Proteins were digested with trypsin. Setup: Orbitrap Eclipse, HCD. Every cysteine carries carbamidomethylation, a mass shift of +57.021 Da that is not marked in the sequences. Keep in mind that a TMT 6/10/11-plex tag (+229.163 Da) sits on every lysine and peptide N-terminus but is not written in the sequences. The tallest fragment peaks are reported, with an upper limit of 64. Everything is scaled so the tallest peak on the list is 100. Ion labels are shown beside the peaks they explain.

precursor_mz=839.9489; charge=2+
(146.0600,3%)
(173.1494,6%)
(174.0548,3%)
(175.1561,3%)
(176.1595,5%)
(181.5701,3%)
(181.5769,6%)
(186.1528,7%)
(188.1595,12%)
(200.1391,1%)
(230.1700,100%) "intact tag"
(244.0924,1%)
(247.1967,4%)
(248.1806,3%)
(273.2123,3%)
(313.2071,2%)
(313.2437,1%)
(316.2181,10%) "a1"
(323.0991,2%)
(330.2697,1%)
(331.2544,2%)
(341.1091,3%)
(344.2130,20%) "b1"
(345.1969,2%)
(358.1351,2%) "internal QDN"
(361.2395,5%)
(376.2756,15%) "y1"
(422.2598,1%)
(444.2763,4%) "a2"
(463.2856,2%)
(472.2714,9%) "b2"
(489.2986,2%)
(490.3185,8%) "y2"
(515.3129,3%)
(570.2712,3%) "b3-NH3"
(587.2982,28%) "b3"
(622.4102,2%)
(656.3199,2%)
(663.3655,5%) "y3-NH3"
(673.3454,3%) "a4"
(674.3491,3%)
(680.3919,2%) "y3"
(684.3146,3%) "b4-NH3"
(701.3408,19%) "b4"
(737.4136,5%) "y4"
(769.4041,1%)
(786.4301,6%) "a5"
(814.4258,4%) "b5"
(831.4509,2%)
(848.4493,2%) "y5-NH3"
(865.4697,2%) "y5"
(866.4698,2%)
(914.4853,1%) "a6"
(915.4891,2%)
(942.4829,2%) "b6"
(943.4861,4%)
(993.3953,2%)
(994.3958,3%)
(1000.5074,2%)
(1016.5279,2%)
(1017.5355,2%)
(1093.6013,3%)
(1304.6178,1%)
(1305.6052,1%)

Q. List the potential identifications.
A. NQDNLQGW[Trp->Kynurenin]NK
ID confidence: very likely, 90%
Could also be: none

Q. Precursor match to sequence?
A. Theoretical m/z = 839.9493, thus error = -0.5 ppm.

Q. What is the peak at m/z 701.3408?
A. m/z 701.3408 corresponds to b4, i.e. the first 4 residues (NQDN), charge 1+.

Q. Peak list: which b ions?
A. b1, b2, b3, b4, b5 and b6.